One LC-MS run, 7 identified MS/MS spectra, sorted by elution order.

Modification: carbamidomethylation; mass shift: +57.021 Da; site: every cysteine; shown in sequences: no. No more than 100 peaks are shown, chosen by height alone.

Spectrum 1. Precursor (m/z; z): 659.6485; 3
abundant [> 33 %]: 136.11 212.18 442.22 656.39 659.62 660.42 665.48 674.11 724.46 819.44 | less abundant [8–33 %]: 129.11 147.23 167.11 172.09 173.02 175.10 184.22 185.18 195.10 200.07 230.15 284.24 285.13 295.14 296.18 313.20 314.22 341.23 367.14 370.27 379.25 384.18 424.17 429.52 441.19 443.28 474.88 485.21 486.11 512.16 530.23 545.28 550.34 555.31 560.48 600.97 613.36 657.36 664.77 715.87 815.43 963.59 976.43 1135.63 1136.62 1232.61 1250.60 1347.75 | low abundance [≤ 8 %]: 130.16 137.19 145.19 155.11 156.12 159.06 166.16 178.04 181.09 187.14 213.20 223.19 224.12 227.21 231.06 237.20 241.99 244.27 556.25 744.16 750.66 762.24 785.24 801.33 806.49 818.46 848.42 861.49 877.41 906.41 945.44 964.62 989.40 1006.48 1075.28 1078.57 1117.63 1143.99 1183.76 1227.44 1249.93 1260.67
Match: AGTTQATPNGDGSYTLTGHK
Confidence in the match: 99%
Explained peaks: 147.23: y1, 284.24: y2, 341.23: y3, 442.22: y4, 555.31: y5, 656.39: y6, 819.44: y7, 906.41: y8, 963.59: y9, 1078.57: y10, 1135.63: y11, 674.11: y13(2+), 724.46: y14(2+), 129.11: b2, 230.15: b3, 166.16: b4(2+), 530.23: b6, 1117.63: y11-H2O, 1232.61: y12-NH3, 212.18: b3-H2O, 313.20: b4-H2O, 613.36: b7-H2O, 441.19: b5-H2O or b10-H2O(2+), 136.11: immonium Y, 443.28: y4 iso1, 556.25: y5 iso1, 657.36: y6 iso1, 964.62: y9 iso1, 1136.62: y11 iso1

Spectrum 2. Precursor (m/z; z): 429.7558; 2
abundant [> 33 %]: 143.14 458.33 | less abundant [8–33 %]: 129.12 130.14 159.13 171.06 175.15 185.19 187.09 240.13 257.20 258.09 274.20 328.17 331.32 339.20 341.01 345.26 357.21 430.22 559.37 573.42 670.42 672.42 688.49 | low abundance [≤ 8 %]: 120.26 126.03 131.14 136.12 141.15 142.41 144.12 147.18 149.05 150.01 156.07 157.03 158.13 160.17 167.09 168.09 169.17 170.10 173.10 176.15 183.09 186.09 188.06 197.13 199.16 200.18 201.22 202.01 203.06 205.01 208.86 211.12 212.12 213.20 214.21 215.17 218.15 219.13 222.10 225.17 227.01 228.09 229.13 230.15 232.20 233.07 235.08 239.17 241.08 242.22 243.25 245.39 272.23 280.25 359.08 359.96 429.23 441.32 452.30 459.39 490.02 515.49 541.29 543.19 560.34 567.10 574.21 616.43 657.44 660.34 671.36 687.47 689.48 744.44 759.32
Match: GLETLAVR
Confidence in the match: 99%
Explained peaks: 175.15: y1, 274.20: y2, 345.26: y3, 458.33: y4, 559.37: y5, 688.49: y6, 171.06: b2, 158.13: y1-NH3, 257.20: y2-NH3, 328.17: y3-NH3, 441.32: y4-NH3, 670.42: y6-H2O, 143.14: a2, 272.23: a3, 459.39: y4 iso1, 560.34: y5 iso1, 689.48: y6 iso1

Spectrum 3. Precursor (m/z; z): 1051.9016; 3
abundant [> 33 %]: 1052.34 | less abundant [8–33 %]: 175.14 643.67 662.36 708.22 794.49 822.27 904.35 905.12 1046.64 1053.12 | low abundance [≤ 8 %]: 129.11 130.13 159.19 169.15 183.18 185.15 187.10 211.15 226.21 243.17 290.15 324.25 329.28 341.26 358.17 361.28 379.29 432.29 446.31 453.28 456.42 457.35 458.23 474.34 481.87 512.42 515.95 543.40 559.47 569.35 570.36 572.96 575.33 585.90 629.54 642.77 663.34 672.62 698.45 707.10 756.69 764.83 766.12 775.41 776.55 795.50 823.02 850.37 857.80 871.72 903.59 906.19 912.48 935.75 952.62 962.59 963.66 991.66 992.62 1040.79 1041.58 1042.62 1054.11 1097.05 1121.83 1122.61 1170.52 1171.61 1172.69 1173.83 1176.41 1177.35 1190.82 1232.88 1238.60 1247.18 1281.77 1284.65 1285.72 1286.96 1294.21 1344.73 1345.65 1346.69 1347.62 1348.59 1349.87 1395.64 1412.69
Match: IADRLPKPAPLLELDVQNEEHLSTLADR
Confidence in the match: 99%
Explained peaks: 175.14: y1, 290.15: y2, 361.28: y3, 474.34: y4, 575.33: y5, 662.36: y6, 775.41: y7, 912.48: y8, 1170.52: y10, 585.90: y10(2+), 1284.65: y11, 642.77: y11(2+), 1412.69: y12, 991.66: y17(2+), 1097.05: y19(2+), 1349.87: y24(2+), 185.15: b2, 569.35: b5, 794.49: b7, 446.31: b8(2+), 962.59: b9, 481.87: b9(2+), 1172.69: b11, 1285.72: b12, 643.67: b12(2+), 708.22: b13(2+), 822.27: b15(2+), 871.72: b16(2+), 935.75: b17(2+), 992.62: b18(2+), 1121.83: b20(2+), 1395.64: y12-NH3, 570.36: b5 iso1, 663.34: y6 iso1, 795.50: b7 iso1, 1173.83: b11 iso1

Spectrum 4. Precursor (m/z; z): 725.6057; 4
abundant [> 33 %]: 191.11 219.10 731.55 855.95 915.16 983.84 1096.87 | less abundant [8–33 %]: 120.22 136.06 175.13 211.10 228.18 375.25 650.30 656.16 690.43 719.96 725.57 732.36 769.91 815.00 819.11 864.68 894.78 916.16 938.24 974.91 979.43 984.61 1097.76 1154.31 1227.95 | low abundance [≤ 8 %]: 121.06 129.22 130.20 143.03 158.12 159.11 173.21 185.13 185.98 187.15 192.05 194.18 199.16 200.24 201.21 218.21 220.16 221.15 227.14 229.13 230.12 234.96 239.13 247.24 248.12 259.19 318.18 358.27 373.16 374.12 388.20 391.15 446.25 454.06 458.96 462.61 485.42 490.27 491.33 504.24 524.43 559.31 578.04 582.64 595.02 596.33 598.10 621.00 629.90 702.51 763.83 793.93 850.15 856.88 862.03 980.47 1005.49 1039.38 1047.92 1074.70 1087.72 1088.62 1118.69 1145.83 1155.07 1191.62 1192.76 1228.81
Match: AFVQFDPEHTVARPLPDSSDWEVTR
Confidence in the match: 99%
Explained peaks: 175.13: y1, 375.25: y3, 504.24: y4, 690.43: y5, 979.43: y8, 1191.62: y10, 815.00: y14(2+), 864.68: y15(2+), 915.16: y16(2+), 983.84: y17(2+), 656.16: y17(3+), 1096.87: y19(2+), 731.55: y19(3+), 1154.31: y20(2+), 769.91: y20(3+), 1227.95: y21(2+), 819.11: y21(3+), 219.10: b2, 318.18: b3, 446.25: b4, 191.11: a2, 894.78: y23(3+) or b16-H2O(2+), 120.22: immonium F, 159.11: immonium W, 980.47: y8 iso1, 1192.76: y10 iso1

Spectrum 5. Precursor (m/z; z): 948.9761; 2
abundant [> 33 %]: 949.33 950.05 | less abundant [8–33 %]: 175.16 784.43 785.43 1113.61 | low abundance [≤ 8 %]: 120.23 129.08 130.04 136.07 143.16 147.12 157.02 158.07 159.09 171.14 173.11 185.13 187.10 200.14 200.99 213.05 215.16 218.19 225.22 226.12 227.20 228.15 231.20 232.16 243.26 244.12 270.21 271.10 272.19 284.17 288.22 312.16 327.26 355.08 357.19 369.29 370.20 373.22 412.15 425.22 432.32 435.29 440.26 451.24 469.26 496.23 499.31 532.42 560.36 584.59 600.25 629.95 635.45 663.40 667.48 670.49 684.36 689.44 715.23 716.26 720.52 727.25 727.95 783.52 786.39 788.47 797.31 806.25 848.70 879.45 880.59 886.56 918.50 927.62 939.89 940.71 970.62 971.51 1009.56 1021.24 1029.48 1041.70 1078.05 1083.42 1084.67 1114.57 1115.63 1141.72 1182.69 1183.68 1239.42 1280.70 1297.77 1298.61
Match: GGITDRDVLADYGEFLR
Confidence in the match: 99%
Explained peaks: 175.16: y1, 288.22: y2, 435.29: y3, 784.43: y6, 970.62: y8, 1182.69: y10, 1297.77: y11, 228.15: b3, 600.25: b6, 927.62: b9, 1113.61: b11, 270.21: y2-H2O, 1280.70: y11-NH3, 200.14: a3, 120.23: immonium F, 136.07: immonium Y, 971.51: y8 iso1, 1114.57: b11 iso1, 1183.68: y10 iso1

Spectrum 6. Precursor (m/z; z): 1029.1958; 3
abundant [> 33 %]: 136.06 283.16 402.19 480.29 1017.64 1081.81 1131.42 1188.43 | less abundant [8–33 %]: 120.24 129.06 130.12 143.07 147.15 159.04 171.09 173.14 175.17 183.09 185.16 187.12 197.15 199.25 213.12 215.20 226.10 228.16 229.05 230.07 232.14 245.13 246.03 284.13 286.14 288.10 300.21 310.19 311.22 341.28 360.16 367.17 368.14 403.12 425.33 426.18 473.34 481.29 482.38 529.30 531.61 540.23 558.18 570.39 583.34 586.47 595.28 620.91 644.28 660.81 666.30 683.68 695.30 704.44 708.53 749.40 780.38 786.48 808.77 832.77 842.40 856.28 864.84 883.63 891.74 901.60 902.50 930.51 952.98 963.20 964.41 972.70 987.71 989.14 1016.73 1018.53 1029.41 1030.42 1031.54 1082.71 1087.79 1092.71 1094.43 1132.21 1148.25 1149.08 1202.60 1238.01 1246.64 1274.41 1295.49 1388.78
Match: YFNDGDIVEGTIVKVDRDEVLLDIGYK
Confidence in the match: 99%
Explained peaks: 147.15: y1, 310.19: y2, 367.17: y3, 480.29: y4, 595.28: y5, 708.53: y6, 1081.81: y19(2+), 1131.42: y20(2+), 311.22: b2, 425.33: b3, 540.23: b4, 883.63: b16(2+), 283.16: a2, 120.24: immonium F, 136.06: immonium Y

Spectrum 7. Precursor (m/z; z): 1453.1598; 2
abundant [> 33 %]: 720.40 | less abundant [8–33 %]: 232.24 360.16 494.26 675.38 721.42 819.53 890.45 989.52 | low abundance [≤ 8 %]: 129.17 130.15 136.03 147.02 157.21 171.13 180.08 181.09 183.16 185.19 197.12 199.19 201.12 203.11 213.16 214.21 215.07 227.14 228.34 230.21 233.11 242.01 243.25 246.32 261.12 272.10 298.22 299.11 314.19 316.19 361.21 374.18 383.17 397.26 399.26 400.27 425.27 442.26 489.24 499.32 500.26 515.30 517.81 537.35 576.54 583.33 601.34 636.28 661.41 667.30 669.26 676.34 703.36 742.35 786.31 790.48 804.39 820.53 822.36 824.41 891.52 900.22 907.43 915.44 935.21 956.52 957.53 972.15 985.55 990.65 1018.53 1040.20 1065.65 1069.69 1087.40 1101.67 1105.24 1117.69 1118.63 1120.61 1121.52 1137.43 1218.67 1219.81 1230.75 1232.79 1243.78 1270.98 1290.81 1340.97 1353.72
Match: SDWSDNDDGLSPLDVATQVAVPEFDGR
Confidence in the match: 99%
Explained peaks: 232.24: y2, 494.26: y4, 720.40: y6, 819.53: y7, 890.45: y8, 989.52: y9, 1117.69: y10, 1218.67: y11, 203.11: b2, 157.21: y1-H2O, 703.36: y6-NH3, 185.19: b2-H2O, 1087.40: b10-H2O, 907.43: a8, 721.42: y6 iso1, 820.53: y7 iso1, 891.52: y8 iso1, 990.65: y9 iso1, 1219.81: y11 iso1

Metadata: Source species: Mycolicibacterium smegmatis. Experimental condition: material: whole cells; medium: Middlebrook 7H9; time: mid-exponential phase (OD600 0.8); genotype: wild type. Peptides were generated by digestion with trypsin. The mass spectrometer was Orbitrap Fusion. MS2 resolution: low (0.5 m/z tolerance).